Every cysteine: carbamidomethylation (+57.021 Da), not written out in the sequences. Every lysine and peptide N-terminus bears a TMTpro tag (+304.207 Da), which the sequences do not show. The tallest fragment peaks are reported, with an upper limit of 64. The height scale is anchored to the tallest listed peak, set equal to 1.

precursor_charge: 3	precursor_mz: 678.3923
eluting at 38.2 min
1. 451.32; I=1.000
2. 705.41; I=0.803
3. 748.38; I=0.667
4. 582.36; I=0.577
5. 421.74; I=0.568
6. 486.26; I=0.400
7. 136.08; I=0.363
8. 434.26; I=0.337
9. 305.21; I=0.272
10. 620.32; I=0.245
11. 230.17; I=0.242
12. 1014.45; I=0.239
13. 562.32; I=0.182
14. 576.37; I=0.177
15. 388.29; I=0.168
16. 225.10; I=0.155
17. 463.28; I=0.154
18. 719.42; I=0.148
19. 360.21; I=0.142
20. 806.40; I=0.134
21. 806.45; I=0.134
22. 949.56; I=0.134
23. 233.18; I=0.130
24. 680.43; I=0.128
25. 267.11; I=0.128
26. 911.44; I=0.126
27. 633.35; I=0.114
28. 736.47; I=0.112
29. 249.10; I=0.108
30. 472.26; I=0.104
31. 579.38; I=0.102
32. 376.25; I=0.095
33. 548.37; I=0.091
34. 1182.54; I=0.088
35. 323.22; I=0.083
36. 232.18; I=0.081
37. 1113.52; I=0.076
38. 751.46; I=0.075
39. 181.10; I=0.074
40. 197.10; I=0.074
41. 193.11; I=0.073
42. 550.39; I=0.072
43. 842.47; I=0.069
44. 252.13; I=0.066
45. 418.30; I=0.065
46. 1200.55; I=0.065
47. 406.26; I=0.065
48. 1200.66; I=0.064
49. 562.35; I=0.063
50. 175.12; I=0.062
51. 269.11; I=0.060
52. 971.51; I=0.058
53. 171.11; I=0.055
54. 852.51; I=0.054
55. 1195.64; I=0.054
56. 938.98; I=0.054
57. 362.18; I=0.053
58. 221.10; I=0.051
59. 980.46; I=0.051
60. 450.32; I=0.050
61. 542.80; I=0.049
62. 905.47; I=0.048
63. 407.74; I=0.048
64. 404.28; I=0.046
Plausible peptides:
1. ASIEHELPTATQK: fairly confident
Modified residues: only the fixed ones | Calculated mass: 2032.1450 Da | Mass error: +4.9 ppm | Intensity explained: 41% | Bonds covered: 12 of 12 | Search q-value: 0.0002 | Organism: Rattus norvegicus
Labelled peaks: y1 (451.32), y2 (579.38), y3 (680.43), y4 (751.46), y5 (852.51), y6 (949.56), b1 (376.25), b2 (463.28), b3 (576.37), b4 (705.41), b5 (842.47), b5²⁺ (421.74), b6 (971.51), b6²⁺ (486.26), b7²⁺ (542.80), y2-NH3 (562.35), a3 (548.37), whole tag (305.21)

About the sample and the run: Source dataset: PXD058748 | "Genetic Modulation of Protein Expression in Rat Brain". The biological source of the sample is Rattus norvegicus. Sample details: material: whole brain. enzyme=trypsin. Fragment spectra were generated by HCD and measured on Orbitrap Fusion.